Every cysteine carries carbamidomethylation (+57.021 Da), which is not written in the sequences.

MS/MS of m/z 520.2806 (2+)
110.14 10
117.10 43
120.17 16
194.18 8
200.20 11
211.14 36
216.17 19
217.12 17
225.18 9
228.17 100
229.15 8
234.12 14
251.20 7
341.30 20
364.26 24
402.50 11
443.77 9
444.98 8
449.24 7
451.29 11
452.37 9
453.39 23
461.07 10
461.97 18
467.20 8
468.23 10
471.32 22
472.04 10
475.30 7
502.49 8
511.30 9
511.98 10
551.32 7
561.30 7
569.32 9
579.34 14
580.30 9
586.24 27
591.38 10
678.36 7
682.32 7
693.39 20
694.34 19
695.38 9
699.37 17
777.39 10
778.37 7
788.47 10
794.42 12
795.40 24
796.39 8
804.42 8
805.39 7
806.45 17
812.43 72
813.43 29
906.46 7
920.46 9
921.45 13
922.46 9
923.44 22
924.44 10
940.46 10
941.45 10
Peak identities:
120.17,y1 +T
234.12,y2 +N
449.24,y4 +SQ
586.24,y5 +H
699.37,y6 +L
812.43,y7 +L
940.46,y8 +Q
228.17,b2 +VQ
341.30,b3 +L
591.38,b5 +LH
678.36,b6 +S
806.45,b7 +Q
920.46,b8 +N
682.32,y6-NH3
794.42,y7-H2O
795.40,y7-NH3
923.44,y8-NH3
211.14,b2-NH3
788.47,b7-H2O
200.20,a2
511.30,prec-H2O 2+
110.14,Imm-H
796.39,y7-NH3 M+1
813.43,y7 M+1
924.44,y8-NH3 M+1
Potential peptides: {"VQLLHSQNT": "99%"}
PTMs: none; Monoisotopic mass: 1038.5458 Da; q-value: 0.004; Precursor neutral mass: 1038.547 Da; Cleavage: one end was not made by the enzyme

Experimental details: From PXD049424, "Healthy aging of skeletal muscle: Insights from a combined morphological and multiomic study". The sample was sourced from Homo sapiens. Experimental condition: material: skeletal muscle biopsy; clinical group: healthy (no neuromuscular disorder); extract: whole tissue protein lysate, tryptic digest. Enzyme: trypsin. Acquired on Orbitrap Fusion Lumos with HCD. Fragment tolerance: 0.5 m/z.